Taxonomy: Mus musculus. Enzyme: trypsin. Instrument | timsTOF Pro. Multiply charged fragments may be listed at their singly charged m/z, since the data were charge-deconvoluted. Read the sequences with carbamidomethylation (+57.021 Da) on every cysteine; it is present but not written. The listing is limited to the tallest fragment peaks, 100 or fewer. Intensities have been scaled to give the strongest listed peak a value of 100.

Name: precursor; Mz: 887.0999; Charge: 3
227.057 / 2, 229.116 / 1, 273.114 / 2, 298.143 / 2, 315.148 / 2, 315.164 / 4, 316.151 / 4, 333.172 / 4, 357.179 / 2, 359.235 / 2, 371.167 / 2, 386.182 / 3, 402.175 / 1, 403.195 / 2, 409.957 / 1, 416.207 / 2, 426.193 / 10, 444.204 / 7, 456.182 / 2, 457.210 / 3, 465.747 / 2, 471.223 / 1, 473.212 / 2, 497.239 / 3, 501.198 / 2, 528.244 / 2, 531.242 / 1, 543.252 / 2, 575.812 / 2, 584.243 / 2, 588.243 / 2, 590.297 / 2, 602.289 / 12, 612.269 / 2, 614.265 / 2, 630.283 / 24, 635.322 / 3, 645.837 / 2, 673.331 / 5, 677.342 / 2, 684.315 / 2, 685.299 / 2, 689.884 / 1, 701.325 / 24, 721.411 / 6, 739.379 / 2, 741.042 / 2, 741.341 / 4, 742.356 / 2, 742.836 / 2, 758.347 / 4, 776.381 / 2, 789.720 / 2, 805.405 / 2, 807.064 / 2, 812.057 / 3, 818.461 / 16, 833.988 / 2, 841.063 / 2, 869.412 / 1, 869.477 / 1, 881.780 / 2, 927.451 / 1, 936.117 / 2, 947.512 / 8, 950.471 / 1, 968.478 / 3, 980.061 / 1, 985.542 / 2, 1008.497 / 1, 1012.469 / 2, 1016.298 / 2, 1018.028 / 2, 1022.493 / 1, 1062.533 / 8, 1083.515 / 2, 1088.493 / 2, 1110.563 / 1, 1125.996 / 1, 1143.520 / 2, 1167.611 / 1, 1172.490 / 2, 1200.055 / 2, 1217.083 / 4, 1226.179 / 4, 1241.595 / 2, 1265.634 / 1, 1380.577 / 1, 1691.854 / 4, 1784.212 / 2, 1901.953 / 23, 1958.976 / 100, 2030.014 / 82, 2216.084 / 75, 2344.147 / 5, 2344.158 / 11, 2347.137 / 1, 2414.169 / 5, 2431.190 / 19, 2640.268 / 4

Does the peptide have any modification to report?
No.

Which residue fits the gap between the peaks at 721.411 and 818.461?
The residue mass of proline (P) is 97.053, which matches the gap of 97.050.

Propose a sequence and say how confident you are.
{"DISQWAGPLCLQEVDEPPQHALR": "99%"}

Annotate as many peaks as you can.
229.116 [b2] | 298.143 [b3-H2O] | 315.148 [internal QW] | 316.151 [b3] | 357.179 [internal QEV] | 359.235 [y3] | 386.182 [internal QWA] | 402.175 [internal SQW] | 426.193 [b4-H2O] | 444.204 [b4] | 465.747 [y8-NH3(2+)] | 473.212 [internal SQWA] | 602.289 [a5] | 612.269 [b5-H2O] | 630.283 [b5] | 673.331 [a6] | 701.325 [b6] | 721.411 [y6] | 758.347 [b7] | 818.461 [y7] | 947.512 [y8] | 950.471 [b9-H2O] | 968.478 [b9] | 1062.533 [y9] | 1241.595 [b11] | 1901.953 [y16] | 1958.976 [y17] | 2030.014 [y18] | 2216.084 [y19] | 2344.147 [y20] | 2414.169 [y21-NH3] | 2431.190 [y21]

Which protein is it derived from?
Phosphatidylethanolamine-binding protein 1 (Pebp1, P70296), residues 4 to 26.

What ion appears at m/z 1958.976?
That's y17 at m/z 1958.976, in other words the last 17 residues (GPLCLQEVDEPPQHALR), charge 1+.

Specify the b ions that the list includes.
b2, b3, b4, b5, b6, b7, b9 and b11.